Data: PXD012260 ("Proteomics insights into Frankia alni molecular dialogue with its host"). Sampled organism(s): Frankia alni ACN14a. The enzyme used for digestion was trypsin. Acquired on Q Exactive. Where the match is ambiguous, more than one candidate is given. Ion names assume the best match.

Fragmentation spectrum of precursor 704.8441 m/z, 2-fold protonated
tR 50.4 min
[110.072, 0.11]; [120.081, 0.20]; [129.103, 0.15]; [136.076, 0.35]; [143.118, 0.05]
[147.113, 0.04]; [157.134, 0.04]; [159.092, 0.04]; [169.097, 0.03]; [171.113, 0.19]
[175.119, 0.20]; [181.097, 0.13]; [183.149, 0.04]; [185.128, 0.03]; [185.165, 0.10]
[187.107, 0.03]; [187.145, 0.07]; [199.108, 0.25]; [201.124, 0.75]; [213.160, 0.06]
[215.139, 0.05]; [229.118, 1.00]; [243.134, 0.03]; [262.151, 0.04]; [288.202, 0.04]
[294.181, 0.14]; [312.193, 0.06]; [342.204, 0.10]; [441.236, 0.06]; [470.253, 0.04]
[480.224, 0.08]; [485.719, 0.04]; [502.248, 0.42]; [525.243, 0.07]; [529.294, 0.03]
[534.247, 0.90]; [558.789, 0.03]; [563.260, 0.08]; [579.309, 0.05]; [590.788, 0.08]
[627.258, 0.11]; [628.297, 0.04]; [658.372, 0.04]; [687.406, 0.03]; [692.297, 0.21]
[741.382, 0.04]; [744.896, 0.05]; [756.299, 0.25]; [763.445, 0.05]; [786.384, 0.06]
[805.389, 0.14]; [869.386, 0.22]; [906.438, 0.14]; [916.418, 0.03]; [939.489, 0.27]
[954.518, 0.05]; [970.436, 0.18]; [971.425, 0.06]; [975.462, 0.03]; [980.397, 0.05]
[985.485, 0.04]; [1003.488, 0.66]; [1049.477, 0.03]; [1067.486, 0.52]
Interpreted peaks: [(175.119, "y_1 +R"), (262.151, "y_2 +S"), (480.224, "y_4 +AM[+15.9949]"), (627.258, "y_5 +M[+15.9949]"), (756.299, "y_6 +E"), (869.386, "y_7 +I"), (970.436, "y_8 +T"), (485.719, "y_8++"), (1067.486, "y_9 +P"), (534.247, "y_9++"), (590.788, "y_10++ +L"), (229.118, "b_2 +DL"), (342.204, "b_3 +L"), (563.260, "y_5-CH4SO"), (805.389, "y_7-CH4SO"), (906.438, "y_8-CH4SO"), (1003.488, "y_9-CH4SO"), (1049.477, "y_9-H2O"), (502.248, "y_9-CH4SO++"), (525.243, "y_9-H2O++"), (558.789, "y_10-CH4SO++"), (201.124, "a_2"), (171.113, "internal-PT-CO"), (181.097, "internal-PT-H2O"), (187.145, "internal-TI-CO"), (199.108, "internal-PT"), (215.139, "internal-TI"), (243.134, "internal-IE"), (294.181, "internal-LPT-H2O"), (312.193, "internal-LPT"), (441.236, "internal-PTIE")]
Leading candidate: DLLPTIEM[+15.9949]AM[+15.9949]SR [confident, 99%]
Mods: oxidation on M8 and oxidation on M10; Molecular formula: C58H101N15O21S2; Precursor error: -0.1 ppm; Matched intensity: 74%; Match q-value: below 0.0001; Protein match: Transcriptional regulatory protein PdtaR (FRAAL4619, Q0RGX5); Observed mass: 1407.674 Da